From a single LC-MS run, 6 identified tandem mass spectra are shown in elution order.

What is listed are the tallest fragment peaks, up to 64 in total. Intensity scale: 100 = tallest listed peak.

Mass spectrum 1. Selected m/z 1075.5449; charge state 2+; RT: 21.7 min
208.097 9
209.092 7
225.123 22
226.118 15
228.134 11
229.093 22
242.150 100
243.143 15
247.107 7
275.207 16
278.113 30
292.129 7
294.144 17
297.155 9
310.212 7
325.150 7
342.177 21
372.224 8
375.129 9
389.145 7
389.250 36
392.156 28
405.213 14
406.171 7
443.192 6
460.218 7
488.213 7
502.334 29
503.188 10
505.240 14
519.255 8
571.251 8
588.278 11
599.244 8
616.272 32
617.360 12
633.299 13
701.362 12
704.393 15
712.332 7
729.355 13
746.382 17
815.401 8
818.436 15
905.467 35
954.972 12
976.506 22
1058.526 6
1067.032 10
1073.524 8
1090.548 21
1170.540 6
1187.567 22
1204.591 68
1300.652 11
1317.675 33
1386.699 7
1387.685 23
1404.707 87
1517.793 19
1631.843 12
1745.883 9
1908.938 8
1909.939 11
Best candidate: LQYNNLSINNASNSDINKK - 99%
Modified residues: none
Elemental formula: C90H148N28O33
Taxon: Aliivibrio salmonicida
Order not fixed by the main ion series: L1-Q2
Fragment annotation: 225.123 b2-NH3 | 228.134 int. NL | 229.093 int. NN | 242.150 b2 | 243.143 int. NK | 275.207 y2 | 278.113 int. YN | 292.129 int. QY | 342.177 int. NNL | 372.224 y3-NH3 | 389.250 y3 | 392.156 int. YNN | 405.213 b3 | 406.171 int. QYN | 502.334 y4 | 505.240 int. YNNL | 519.255 b4 | 616.272 b5-NH3 | 617.360 y5 | 633.299 b5 | 704.393 y6 | 729.355 b6-NH3 | 746.382 b6 | 815.401 b7-H2O | 818.436 y7 | 905.467 y8 | 954.972 y17(2+) | 976.506 y9 | 1067.032 precursor-NH3(2+) | 1073.524 y10-NH3 | 1090.548 y10 | 1187.567 y11-NH3 | 1204.591 y11 | 1300.652 y12-NH3 | 1317.675 y12 | 1386.699 y13-H2O | 1387.685 y13-NH3 | 1404.707 y13 | 1517.793 y14 | 1631.843 y15 | 1745.883 y16 | 1908.938 y17 | 1909.939 y17+i

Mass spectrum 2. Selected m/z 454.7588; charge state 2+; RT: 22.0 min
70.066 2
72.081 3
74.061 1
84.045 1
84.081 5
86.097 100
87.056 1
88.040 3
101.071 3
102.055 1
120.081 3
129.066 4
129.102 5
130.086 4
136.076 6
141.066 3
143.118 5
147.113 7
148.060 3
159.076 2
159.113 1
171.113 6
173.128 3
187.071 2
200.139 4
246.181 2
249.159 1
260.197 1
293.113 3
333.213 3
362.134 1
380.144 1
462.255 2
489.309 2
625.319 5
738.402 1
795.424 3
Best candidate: LGIYESVK - 99%
Modified residues: none
Elemental formula: C42H69N9O13
Taxon: Aliivibrio salmonicida
Order not fixed by the main ion series: none
Fragment annotation: 72.081 imm V | 84.045 imm E-H2O | 84.081 imm K-NH3 | 86.097 imm L/I | 102.055 imm E | 129.102 y1-H2O | 130.086 y1-NH3 | 136.076 imm Y | 143.118 a2 | 147.113 y1 | 171.113 b2 | 246.181 y2 | 293.113 int. YE | 333.213 y3 | 362.134 int. YES-H2O | 380.144 int. YES | 462.255 y4 | 625.319 y5 | 738.402 y6 | 795.424 y7

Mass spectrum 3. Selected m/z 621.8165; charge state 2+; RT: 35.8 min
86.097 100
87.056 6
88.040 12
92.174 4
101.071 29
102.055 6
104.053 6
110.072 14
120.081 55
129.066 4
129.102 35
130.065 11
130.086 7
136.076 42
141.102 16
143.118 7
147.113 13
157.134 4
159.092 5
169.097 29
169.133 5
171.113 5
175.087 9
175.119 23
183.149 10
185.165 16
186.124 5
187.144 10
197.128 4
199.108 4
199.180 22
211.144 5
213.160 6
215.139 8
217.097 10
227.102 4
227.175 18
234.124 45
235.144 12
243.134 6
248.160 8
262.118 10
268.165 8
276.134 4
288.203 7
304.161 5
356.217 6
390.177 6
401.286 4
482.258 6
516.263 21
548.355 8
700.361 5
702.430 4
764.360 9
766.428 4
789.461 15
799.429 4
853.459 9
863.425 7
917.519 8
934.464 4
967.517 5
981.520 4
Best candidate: NFQSAM(ox)FILR - 99%
Modified residues: oxidation on M6
Elemental formula: C56H87N15O15S
Taxon: Aliivibrio salmonicida
Order not fixed by the main ion series: N1-F2, A5-M6
Fragment annotation: 86.097 imm L/I | 87.056 a1 | 101.071 imm Q | 104.053 imm M | 120.081 imm F | 175.119 y1 | 234.124 a2 | 262.118 b2 | 288.203 y2 | 390.177 b3 | 401.286 y3 | 482.258 y8-H2O(2+) | 548.355 y4 | 702.430 y6-CH4SO | 766.428 y6 | 789.461 y7-CH4SO | 853.459 y7 | 917.519 y8-CH4SO | 981.520 y8

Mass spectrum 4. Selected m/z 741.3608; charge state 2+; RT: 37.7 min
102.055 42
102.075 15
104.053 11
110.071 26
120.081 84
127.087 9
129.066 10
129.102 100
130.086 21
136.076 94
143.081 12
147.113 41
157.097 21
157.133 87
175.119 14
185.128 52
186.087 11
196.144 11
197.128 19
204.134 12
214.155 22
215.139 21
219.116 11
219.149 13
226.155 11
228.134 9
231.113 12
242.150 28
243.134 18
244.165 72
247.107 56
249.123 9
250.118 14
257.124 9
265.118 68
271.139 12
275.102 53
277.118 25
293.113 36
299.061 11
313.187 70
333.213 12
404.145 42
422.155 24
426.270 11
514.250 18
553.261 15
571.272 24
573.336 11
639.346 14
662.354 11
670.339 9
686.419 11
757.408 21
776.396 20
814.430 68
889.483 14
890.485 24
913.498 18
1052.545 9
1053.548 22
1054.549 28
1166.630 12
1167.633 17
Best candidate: EYEFVGPSLTDPK - 99%
Modified residues: none
Elemental formula: C68H100N14O23
Taxon: Aliivibrio salmonicida
Order not fixed by the main ion series: E1-Y2, P7-D11
Fragment annotation: 102.055 a1 | 120.081 imm F | 129.102 y1-H2O | 130.086 y1-NH3 | 136.076 imm Y | 147.113 y1 | 226.155 y2-H2O | 244.165 y2 | 265.118 a2 | 275.102 b2-H2O | 293.113 b2 | 404.145 b3-H2O | 422.155 b3 | 514.250 int. PSLTD | 757.408 y7 | 814.430 y8 | 913.498 y9

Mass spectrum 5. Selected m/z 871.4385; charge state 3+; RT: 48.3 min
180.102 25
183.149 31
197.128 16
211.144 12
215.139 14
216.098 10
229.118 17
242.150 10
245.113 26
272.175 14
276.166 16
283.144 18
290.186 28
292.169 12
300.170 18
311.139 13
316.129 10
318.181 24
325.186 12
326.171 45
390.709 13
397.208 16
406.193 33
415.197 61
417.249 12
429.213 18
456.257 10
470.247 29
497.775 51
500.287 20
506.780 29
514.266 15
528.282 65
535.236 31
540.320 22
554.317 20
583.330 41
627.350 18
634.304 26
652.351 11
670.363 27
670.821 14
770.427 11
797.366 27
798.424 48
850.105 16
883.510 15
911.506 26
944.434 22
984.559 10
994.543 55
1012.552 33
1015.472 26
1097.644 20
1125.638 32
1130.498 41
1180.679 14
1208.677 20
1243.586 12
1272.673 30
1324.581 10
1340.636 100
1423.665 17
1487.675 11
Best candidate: RANQLSQLTLM(ox)PLDAFYVEGSDK - 99%
Modified residues: oxidation on M11
Elemental formula: C114H182N30O38S
Taxon: Aliivibrio salmonicida
Order not fixed by the main ion series: R1-Q4, G20-K23
Fragment annotation: 183.149 int. PL-CO | 197.128 int. LT-H2O | 211.144 int. PL | 215.139 int. LT | 216.098 int. SQ | 229.118 int. LD | 242.150 int. QL | 245.113 y2-NH3 | 283.144 int. FY-CO | 292.169 b5(2+) | 311.139 int. FY | 326.171 int. PLD | 390.709 b7-H2O(2+) | 397.208 int. PLDA | 406.193 y4 | 456.257 b8(2+) | 470.247 b4 | 497.775 b9-H2O(2+) | 506.780 b9(2+) | 535.236 y5 | 554.317 b10-H2O(2+) | 583.330 b5 | 634.304 y6 | 652.351 b6-H2O | 670.363 b6 | 670.821 y12(2+) | 770.427 a7 | 797.366 y7 | 798.424 b7 | 850.105 precursor-CH4SO(3+) | 883.510 a8 | 911.506 b8 | 944.434 y8 | 984.559 a9 | 994.543 b9-H2O | 1012.552 b9 | 1015.472 y9 | 1097.644 a10 | 1125.638 b10 | 1130.498 y10 | 1208.677 b11-CH4SO | 1243.586 y11 | 1272.673 b11 | 1340.636 y12 | 1423.665 y13-CH4SO | 1487.675 y13

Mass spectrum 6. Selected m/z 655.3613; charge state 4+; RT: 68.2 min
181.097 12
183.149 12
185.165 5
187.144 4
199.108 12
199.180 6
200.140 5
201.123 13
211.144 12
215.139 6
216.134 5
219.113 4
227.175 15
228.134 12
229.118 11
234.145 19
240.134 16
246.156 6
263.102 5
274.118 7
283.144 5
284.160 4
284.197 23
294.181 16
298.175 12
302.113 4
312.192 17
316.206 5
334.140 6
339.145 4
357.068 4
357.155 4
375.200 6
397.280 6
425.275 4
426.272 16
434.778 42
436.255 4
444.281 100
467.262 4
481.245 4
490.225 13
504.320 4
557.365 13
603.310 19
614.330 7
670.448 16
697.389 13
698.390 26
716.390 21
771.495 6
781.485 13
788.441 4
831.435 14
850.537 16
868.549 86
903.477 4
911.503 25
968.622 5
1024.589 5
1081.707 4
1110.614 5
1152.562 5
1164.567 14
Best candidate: EKINFAQAFDWSTIVPTLLPLSK - 90%
Modified residues: none
Elemental formula: C124H192N28O34
Taxon: Aliivibrio salmonicida
Order not fixed by the main ion series: E1-Q7, A8-D10, W11-V15, P20-L21, S22-K23
Fragment annotation: 181.097 int. PT-H2O | 183.149 int. LP-CO | 187.144 int. TI-CO | 199.108 int. PT | 199.180 int. LL-CO | 200.140 int. IN-CO | 201.123 int. LS | 211.144 int. LP | 215.139 int. TI | 216.134 y2-H2O | 219.113 int. FA | 227.175 int. LL | 228.134 int. IN | 234.145 y2 | 240.134 b2-H2O | 263.102 int. FD | 274.118 int. WS | 294.181 int. PTL-H2O | 298.175 int. VPT | 302.113 int. DW | 312.192 int. PTL | 334.140 int. AFD | 375.200 int. INF | 425.275 int. PTLL | 426.272 y4-H2O | 434.778 y8(2+) | 444.281 y4 | 467.262 b4-H2O | 557.365 y5 | 614.330 b5-H2O | 670.448 y6 | 771.495 y7 | 831.435 b7 | 850.537 y8-H2O | 868.549 y8 | 1164.567 b10

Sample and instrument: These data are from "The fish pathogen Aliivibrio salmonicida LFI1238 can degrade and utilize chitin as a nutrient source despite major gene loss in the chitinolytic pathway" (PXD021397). Species sampled: Aliivibrio salmonicida LFI1238. Recorded for this sample: strain: LFI1238; medium: minimal medium with 1% beta-chitin as sole carbon source; time: mid-exponential phase. Digestion was done with trypsin. Instrument used: Q Exactive. Fragmentation used: HCD.